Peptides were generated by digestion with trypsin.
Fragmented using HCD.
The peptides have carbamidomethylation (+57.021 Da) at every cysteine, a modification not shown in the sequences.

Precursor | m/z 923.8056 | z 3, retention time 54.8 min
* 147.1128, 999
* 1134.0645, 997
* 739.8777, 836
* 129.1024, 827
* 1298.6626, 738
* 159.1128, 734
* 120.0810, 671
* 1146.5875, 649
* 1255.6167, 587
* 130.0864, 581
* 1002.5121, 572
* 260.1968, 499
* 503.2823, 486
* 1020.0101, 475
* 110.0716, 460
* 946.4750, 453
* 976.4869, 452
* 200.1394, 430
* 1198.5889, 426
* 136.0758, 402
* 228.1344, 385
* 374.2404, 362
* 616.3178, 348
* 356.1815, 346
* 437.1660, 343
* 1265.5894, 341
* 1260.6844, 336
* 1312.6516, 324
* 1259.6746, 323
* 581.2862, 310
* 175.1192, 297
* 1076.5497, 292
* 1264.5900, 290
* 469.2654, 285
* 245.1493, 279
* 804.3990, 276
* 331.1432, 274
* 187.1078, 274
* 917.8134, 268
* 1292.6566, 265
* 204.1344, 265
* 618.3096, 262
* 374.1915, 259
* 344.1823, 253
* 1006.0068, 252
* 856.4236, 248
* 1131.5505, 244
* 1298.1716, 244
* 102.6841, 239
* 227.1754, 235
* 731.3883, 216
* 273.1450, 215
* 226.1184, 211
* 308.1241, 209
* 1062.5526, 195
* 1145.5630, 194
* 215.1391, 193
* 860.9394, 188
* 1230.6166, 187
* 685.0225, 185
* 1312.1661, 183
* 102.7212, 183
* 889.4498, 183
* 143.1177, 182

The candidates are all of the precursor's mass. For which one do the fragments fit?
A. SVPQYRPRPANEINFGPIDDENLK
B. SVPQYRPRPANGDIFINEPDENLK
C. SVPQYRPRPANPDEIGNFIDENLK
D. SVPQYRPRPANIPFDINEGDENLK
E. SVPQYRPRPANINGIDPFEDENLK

C

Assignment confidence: 0.99
Labelled peaks: 120.0810 imm. F; 129.1024 y1-H2O; 130.0864 y1-NH3; 136.0758 imm. Y; 147.1128 y1; 159.1128 a2; 187.1078 b2; 200.1394 int NL-CO; 226.1184 int PQ; 228.1344 int NL; 260.1968 y2; 374.2404 y3; 503.2823 y4; 618.3096 y5; 731.3883 b6; 739.8777 b13(2+); 804.3990 b14(2+); 860.9394 b15(2+); 889.4498 b16(2+); 946.4750 b17(2+); 1020.0101 b18(2+); 1076.5497 b19(2+); 1134.0645 b20(2+); 1198.5889 b21(2+); 1255.6167 b22(2+)